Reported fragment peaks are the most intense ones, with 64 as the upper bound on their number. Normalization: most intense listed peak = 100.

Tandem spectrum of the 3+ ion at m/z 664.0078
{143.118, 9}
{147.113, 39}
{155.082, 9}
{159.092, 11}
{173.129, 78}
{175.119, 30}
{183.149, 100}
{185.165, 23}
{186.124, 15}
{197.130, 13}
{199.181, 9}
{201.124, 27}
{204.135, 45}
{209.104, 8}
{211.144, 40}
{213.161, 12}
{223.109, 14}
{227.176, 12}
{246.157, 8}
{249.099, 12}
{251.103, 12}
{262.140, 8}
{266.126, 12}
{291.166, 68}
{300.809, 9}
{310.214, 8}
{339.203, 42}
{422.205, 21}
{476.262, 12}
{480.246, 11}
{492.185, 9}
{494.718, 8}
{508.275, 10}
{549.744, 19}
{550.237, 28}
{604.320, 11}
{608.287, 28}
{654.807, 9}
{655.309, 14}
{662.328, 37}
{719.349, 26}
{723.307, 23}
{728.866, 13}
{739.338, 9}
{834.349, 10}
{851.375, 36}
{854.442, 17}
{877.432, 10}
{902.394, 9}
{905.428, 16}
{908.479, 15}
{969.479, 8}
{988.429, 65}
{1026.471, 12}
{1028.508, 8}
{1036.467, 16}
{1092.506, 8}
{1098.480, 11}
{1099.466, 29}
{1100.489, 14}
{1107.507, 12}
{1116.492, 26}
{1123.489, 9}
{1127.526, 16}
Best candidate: VLSYAPGPLDTNM(+15.99)QQLAR
Confidence: fairly confident, 90%
Alternative assignments: n/a
Modified residues: oxidation on M13 | Precursor mass error: +1.3 ppm | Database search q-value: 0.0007 | Measured neutral mass: 1989.002 Da
Identified fragments: y1 175.119; a2 185.165; b2 213.161; y2 246.157; y8-H2O 2+ 480.246; y13 2+ 728.866; y9-CH4SO 1028.508; y9 1092.506

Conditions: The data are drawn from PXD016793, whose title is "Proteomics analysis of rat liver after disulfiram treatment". The sample was taken from Rattus norvegicus. The protein sample was treated with trypsin for digestion. The instrument was Q Exactive, and the fragmentation method was HCD.